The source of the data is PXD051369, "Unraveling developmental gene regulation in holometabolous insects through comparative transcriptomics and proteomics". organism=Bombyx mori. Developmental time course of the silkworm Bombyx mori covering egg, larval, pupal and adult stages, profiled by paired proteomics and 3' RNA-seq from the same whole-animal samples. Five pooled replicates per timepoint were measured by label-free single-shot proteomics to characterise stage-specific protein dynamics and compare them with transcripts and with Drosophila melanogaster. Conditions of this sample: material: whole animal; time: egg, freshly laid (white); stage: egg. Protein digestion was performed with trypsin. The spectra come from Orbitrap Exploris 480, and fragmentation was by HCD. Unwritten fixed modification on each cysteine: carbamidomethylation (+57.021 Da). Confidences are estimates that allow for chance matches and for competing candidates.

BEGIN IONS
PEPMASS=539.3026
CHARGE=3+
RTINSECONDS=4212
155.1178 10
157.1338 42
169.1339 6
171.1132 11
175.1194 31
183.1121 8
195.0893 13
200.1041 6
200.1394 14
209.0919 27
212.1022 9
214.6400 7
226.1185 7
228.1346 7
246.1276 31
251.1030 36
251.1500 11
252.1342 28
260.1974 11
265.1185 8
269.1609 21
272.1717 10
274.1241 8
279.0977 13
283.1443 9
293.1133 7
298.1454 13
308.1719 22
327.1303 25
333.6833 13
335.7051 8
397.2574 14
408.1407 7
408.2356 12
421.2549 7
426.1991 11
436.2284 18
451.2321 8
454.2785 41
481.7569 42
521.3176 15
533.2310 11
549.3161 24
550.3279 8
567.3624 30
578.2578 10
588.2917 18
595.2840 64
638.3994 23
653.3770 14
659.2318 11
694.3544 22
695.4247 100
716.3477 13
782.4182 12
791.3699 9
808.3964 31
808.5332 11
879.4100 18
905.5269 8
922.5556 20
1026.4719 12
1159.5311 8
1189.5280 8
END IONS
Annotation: 260.1974 -> y2+; 397.2574 -> y3+; 454.2785 -> y4+; 567.3624 -> y5+; 638.3994 -> y6+; 695.4247 -> y7+; 922.5556 -> y9+; 269.1609 -> b2+; 595.2840 -> b5+; 298.1454 -> b5++; 694.3544 -> b6+; 808.3964 -> b7+; 905.5269 -> y9-NH3+; 251.1500 -> b2-H2O+; 252.1342 -> b2-NH3+; 578.2578 -> b5-NH3+; 791.3699 -> b7-NH3+; 171.1132 -> internal-LG; 195.0893 -> internal-GH; 200.1394 -> internal-NL-CO; 212.1022 -> internal-PN; 228.1346 -> internal-NL; 308.1719 -> internal-IGH; 327.1303 -> internal-PND; 421.2549 -> internal-IGHL; 426.1991 -> internal-PNDV
Peptide candidates:
* [Delta:H(2)C(2)]-NKPNDVNLGAIGHLK (85%)
Theoretical neutral mass: 1614.8842 Da; Error: +1.1 ppm; Intensity explained: 51%; Bond coverage: 10 of 14; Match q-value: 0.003; Neutral mass: 1614.886 Da; Residues the ladder does not order: N1-K2, P3-D5, L14-K15